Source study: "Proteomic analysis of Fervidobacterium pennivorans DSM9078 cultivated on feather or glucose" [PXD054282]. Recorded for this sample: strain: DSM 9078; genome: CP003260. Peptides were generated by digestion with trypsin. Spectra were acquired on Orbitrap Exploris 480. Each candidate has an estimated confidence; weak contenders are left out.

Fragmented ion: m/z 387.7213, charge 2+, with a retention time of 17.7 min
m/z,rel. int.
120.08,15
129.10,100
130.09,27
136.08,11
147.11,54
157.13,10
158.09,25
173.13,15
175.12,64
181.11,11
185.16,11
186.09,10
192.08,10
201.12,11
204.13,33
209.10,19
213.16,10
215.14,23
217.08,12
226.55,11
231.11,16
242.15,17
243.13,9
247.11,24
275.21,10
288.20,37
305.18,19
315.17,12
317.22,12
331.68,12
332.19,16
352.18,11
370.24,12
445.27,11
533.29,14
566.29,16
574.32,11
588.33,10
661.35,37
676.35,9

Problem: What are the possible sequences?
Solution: LSEIQGK
Reliability: almost certain

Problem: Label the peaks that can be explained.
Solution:
- 129.10: y1-H2O+
- 130.09: y1-NH3+
- 147.11: y1+
- 173.13: a2+
- 201.12: b2+
- 204.13: y2+
- 315.17: y3-NH3+
- 332.19: y3+
- 445.27: y4+
- 574.32: y5+
- 661.35: y6+

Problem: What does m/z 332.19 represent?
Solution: mz=332.19; ion=y3+; description=the last 3 residues (QGK), charge 1+

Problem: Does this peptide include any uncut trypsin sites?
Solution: Zero missed sites.

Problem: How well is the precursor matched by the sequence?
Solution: Compared with the calculated m/z (387.7214), the error amounts to -0.3 ppm.